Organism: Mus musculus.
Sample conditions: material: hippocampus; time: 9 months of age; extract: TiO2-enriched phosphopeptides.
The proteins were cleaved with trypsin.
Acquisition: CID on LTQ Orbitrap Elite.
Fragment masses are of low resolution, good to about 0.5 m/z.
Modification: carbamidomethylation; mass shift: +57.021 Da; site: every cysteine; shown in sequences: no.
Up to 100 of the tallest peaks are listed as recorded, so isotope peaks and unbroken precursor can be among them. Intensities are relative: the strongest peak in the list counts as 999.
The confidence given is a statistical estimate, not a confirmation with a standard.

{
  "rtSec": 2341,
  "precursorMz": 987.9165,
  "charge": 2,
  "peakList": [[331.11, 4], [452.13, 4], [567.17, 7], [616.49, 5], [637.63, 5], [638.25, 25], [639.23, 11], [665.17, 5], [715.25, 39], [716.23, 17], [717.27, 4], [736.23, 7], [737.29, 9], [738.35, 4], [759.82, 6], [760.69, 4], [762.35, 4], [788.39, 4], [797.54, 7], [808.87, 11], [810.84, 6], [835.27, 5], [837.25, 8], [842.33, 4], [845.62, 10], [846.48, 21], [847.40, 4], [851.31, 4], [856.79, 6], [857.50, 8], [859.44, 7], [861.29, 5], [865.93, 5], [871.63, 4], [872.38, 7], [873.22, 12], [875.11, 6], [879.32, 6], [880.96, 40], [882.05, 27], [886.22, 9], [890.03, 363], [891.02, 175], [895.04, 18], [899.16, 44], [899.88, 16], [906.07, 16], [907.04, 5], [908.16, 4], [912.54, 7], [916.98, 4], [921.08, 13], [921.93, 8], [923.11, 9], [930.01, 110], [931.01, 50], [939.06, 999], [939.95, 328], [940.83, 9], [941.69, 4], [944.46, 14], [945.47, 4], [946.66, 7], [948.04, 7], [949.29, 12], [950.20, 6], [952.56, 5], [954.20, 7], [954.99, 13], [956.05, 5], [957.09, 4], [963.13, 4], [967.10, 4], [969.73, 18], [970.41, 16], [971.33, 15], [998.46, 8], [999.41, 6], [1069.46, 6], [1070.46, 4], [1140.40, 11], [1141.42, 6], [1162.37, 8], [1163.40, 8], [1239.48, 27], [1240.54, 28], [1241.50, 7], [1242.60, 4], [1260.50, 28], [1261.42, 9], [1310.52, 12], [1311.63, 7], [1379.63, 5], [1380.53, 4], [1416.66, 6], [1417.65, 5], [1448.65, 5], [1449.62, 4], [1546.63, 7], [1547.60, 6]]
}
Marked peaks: 1260.50: y12 | 715.25: b7 | 1239.48: b13 | 638.25: y6-98 | 939.06: precursor-98^2 | 639.23: y6-98 M+1 | 716.23: b7 M+1 | 1261.42: y12 M+1
Rank 1: GEATAERPGEAAVASS(+79.97)PS(+79.97)K
Probability correct: 40%
Close rivals: GEATAERPGEAAVAS(+79.97)S(+79.97)PSK, probability 40%; GEATAERPGEAAVAS(+79.97)SPS(+79.97)K, probability 10%
Too few site-determining ions to place the modification firmly.
Protein: Myristoylated alanine-rich C-kinase substrate (Marcks, P26645)
Protein's organism: Mus musculus
Neutral mass: 1973.818 Da